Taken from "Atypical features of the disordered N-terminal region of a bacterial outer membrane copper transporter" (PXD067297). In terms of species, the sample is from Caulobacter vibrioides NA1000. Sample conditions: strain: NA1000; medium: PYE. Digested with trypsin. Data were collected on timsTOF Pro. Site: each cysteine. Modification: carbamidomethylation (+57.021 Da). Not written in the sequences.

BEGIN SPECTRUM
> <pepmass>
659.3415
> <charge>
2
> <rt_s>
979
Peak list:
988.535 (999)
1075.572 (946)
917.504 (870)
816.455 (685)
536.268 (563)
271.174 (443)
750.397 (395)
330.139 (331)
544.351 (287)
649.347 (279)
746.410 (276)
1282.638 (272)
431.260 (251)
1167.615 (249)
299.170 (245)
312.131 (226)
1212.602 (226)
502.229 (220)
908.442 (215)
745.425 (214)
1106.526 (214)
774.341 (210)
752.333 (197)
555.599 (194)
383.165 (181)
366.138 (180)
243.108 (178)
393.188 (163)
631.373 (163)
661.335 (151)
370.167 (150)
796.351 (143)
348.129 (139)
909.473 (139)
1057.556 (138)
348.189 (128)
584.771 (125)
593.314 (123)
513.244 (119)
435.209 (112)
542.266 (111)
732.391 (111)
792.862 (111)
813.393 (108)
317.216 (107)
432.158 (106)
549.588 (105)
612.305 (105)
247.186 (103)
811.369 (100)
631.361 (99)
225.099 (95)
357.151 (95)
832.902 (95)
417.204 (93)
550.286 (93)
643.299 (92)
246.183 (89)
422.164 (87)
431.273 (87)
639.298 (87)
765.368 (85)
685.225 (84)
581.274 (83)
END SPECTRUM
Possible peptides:
  NQSATANSINAVK (prob. 99%)
Modified residues: none
Share of listed intensity explained: 48%
From protein: Flagellin FljO (fljO, O52531)
Protein positions: 54-66
Protein's organism: Caulobacter vibrioides
Observed mass: 1316.668 Da
Residues whose order the peaks leave open: N1-Q2, V12-K13
Peak assignments: 246.183 is y2, 317.216 is y3, 431.260 is y4, 544.351 is y5, 631.373 is y6, 745.425 is y7, 816.455 is y8, 917.504 is y9, 988.535 is y10, 1075.572 is y11, 243.108 is b2, 330.139 is b3, 502.229 is b5, 774.341 is b8, 1057.556 is y11-H2O, 593.314 is y12-H2O++, 225.099 is b2-H2O, 312.131 is b3-H2O, 383.165 is b4-H2O, 299.170 is internal INA